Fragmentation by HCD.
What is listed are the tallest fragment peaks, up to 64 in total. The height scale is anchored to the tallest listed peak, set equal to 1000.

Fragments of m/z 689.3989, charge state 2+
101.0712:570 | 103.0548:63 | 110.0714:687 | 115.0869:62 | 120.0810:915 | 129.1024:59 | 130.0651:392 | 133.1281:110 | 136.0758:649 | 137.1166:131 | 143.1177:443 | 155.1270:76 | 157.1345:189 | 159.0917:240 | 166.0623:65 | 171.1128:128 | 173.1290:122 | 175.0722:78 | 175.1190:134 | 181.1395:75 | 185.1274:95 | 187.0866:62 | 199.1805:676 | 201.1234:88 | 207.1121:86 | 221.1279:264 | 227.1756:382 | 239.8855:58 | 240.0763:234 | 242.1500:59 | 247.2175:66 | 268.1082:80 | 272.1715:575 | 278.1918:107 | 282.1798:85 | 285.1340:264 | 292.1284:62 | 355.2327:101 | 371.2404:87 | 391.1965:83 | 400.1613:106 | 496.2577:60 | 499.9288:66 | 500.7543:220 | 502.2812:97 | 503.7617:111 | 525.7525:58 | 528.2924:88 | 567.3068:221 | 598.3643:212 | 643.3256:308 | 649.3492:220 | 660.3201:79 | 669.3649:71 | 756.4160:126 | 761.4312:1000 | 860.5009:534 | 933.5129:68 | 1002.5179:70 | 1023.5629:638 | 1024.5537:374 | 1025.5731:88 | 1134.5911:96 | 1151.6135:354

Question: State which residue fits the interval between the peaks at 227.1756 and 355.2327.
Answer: Difference 128.0571, in line with glutamine (Q) (residue mass 128.0586).

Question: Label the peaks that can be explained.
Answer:
- y6, 761.4312
- a2, 199.1805
- imm Y, 136.0758
- y8, 1023.5629
- y2, 272.1715
- imm Q, 101.0712
- y7, 860.5009
- b2, 227.1756
- y9, 1151.6135
- y5, 598.3643
- y1, 175.1190
- b3, 355.2327
- y9-NH3, 1134.5911
- y3, 371.2404
- internal-QYV, 391.1965

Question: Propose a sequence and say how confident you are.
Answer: LLQYVYNLVPR - confident, 99%

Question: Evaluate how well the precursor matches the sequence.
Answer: Calculation gives m/z 689.3981, hence an error of +1.2 ppm.